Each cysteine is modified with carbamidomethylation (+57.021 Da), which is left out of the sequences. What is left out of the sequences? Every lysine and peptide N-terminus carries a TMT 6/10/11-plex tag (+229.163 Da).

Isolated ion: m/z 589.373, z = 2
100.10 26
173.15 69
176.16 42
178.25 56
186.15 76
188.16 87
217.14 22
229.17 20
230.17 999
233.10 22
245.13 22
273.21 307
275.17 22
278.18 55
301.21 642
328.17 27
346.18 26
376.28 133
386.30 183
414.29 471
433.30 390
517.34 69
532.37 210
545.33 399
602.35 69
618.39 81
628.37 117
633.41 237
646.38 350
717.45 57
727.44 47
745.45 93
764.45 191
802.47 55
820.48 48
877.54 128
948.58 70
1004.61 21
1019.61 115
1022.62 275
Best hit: ALMTVGK - secure, 99%
Mods: only the fixed ones
Elemental formula: C47[13C]8H98N10[15N]2O13S
Calculated mass: 1176.7306 Da
Matched intensity: 83%
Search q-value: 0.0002
Stretches of unproven order: none
Assignments:
| m/z | ion |
|---|---|
| 376.28 | y1 |
| 433.30 | y2 |
| 532.37 | y3 |
| 633.41 | y4 |
| 764.45 | y5 |
| 877.54 | y6 |
| 301.21 | b1 |
| 414.29 | b2 |
| 545.33 | b3 |
| 646.38 | b4 |
| 745.45 | b5 |
| 802.47 | b6 |
| 628.37 | b4-H2O |
| 727.44 | b5-H2O |
| 273.21 | a1 |
| 386.30 | a2 |
| 517.34 | a3 |
| 618.39 | a4 |
| 717.45 | a5 |
| 217.14 | int. LM-CO |
| 233.10 | int. MT |
| 245.13 | int. LM |
| 328.17 | int. LMT-H2O |
| 346.18 | int. LMT |
| 230.17 | intact tag |

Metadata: Sample from Homo sapiens. Sample details: material: secretome (cell culture supernatant). Proteolytic enzyme: trypsin. The instrument in this experiment was Q Exactive.